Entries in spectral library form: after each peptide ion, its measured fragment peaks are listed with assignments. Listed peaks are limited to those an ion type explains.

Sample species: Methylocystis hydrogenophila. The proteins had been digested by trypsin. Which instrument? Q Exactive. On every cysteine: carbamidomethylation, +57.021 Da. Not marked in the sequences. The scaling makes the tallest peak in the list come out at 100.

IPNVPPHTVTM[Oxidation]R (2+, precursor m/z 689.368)
110.071/10 H immonium
169.134/3 int(VP-CO)
173.129/7 int(TV-CO)
175.119/13 y1
183.149/8 a2
186.124/6 int(NV-CO)
197.129/6 int(VP)
201.123/5 int(TV)
211.144/12 b2
212.103/33 int(PN)
214.119/3 int(NV)
307.177/5 b3-H2O
311.171/53 int(PNV)
325.187/36 b3
380.691/8 y6^2
396.260/42 a4
424.255/37 b4
429.218/5 y7^2
445.746/25 y8-CH4SO^2
477.745/75 y8^2
505.242/5 y4-NH3
600.827/15 y11-CH4SO^2
623.314/4 y5
632.827/48 y11^2
657.370/16 precursor-CH4SO^2
793.432/6 y7-CH4SO
857.430/13 y7
890.485/70 y8-CH4SO
954.483/100 y8
989.551/3 y9-CH4SO
1053.548/6 y9
1103.591/7 y10-CH4SO
1167.593/8 y10
P(correct): 0.99

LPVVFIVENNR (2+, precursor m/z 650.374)
102.054/2 E immonium
120.081/6 F immonium
169.133/29 int(PV-CO)
171.149/4 int(VV-CO)
175.119/6 y1
183.149/24 a2
197.128/41 int(PV)
199.144/4 int(VV)
211.144/50 b2
219.149/3 int(VF-CO)
233.166/3 int(FI-CO)
247.143/4 int(VF)
261.157/3 int(FI)
282.217/3 a3
292.202/3 b3-H2O
296.197/36 int(PVV)
310.212/35 b3
346.213/2 int(VVF)
381.286/12 a4
386.176/2 y3-NH3
403.204/10 y3
409.281/17 b4
443.265/15 int(PVVF)
446.234/2 y7^2
515.220/2 y4-NH3
528.355/6 a5
532.247/15 y4
556.349/11 b5
593.832/12 y10^2
631.315/38 y5
641.438/2 a6
655.417/2 int(PVVFIV)
669.433/3 b6
727.377/2 y6-NH3
744.400/49 y6
891.468/100 y7
973.509/2 y8-NH3
990.536/68 y8
1089.604/34 y9
1186.652/8 y10
P(correct): 0.99

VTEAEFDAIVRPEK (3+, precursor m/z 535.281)
120.081/43 F immonium
129.102/14 y1-H2O
130.086/16 y1-NH3
147.113/25 y1
157.134/70 int(AI-CO)
173.092/33 int(EA-CO)
173.128/77 a2
183.077/24 int(EA-H2O)
183.113/40 b2-H2O
185.128/58 int(AI)
201.087/61 int(EA)
201.123/100 b2
203.103/30 int(TE-CO)
213.088/14 int(TE-H2O)
231.096/35 int(TE)
284.124/18 int(TEA-H2O)
302.134/19 int(TEA)
312.119/14 int(EAE-H2O)
312.156/16 b3-H2O
330.130/15 int(EAE)
373.208/28 y3
406.753/14 y7^2
464.266/15 y8^2
529.304/65 y4
537.801/40 y9^2
593.317/15 y10-H2O^2
602.321/21 y10^2
628.378/73 y5
637.841/49 y11^2
693.359/22 y12-H2O^2
702.361/36 y12^2
741.463/50 y6
752.885/33 y13^2
812.499/65 y7
927.524/68 y8
1074.594/56 y9
1203.634/16 y10
1274.677/13 y11
P(correct): 0.99

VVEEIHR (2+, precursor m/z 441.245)
72.081/100 V immonium
86.097/2 L/I immonium
102.055/2 E immonium
110.072/3 H immonium
171.149/96 a2
175.119/15 y1
199.144/29 b2
201.123/4 int(VE-CO)
229.118/5 int(VE)
259.092/2 int(EE)
295.152/2 y2-NH3
312.178/9 y2
328.187/2 b3
333.172/14 y5-H2O^2
342.176/4 y5^2
358.161/2 int(VEE)
391.711/16 y6^2
425.261/11 y3
554.305/20 y4
665.336/7 y5-H2O
666.320/4 y5-NH3
683.347/78 y5
782.416/15 y6
P(correct): 0.99

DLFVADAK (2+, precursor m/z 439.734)
72.082/19 V immonium
84.081/11 K-NH3 immonium
86.097/100 L/I immonium
88.040/4 a1
120.081/39 F immonium
129.102/14 y1-H2O
130.086/4 y1-NH3
143.118/3 int(VA-CO)
147.113/13 y1
171.113/2 int(VA)
200.140/3 y2-H2O
201.123/95 a2
218.150/24 y2
219.149/14 int(FV-CO)
229.118/18 b2
247.143/6 int(FV)
286.141/3 int(VAD)
333.176/7 y3
376.187/3 b3
404.214/19 y4
433.211/4 int(FVAD)
503.282/18 y5
650.351/28 y6
P(correct): 0.99